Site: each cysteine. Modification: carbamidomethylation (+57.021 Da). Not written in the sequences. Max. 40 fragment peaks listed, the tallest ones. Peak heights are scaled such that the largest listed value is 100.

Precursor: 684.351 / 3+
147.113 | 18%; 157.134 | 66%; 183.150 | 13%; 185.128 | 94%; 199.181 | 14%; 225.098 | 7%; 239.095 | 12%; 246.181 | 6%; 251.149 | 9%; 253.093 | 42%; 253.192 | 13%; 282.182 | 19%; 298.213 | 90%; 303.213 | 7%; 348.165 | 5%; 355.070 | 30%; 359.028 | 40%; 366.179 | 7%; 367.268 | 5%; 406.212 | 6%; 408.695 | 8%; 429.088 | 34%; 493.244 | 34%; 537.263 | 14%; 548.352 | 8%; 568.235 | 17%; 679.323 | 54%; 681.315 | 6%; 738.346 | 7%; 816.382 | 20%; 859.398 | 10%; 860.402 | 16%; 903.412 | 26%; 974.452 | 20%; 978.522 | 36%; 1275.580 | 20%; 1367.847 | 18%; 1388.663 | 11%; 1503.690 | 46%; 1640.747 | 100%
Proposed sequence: ALLIHDLSDVASHWSCVK
Posterior probability: 99%
Mods: only the fixed ones
Monoisotopic mass: 2050.0306 Da
Explained intensity: 74%
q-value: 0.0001
Residues whose order the peaks leave open: A1-L2, S8-D9
Assignments:
147.113  y1
157.134  a2
185.128  b2
225.098  int SH
246.181  y2
251.149  int IH
253.093  int HD
298.213  b3
366.179  int IHD
406.212  y3
408.695  y6^2
493.244  y4
537.263  y9^2
548.352  b5
679.323  y5
816.382  y6
903.412  y7
974.452  y8
978.522  b9
1275.580  y11
1388.663  y12
1503.690  y13
1640.747  y14

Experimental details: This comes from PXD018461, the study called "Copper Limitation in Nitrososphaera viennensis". Organism(s): Nitrososphaera viennensis EN76. Experimental condition: strain: EN76; material: cells; treatment: copper limitation (TETA chelator); time: 13 days; extract: TRIzol protein extract. Digestion enzyme: trypsin. Acquired on Q Exactive Plus. Fragment m/z values are singly charged equivalents where a charge could be assigned, and as recorded otherwise.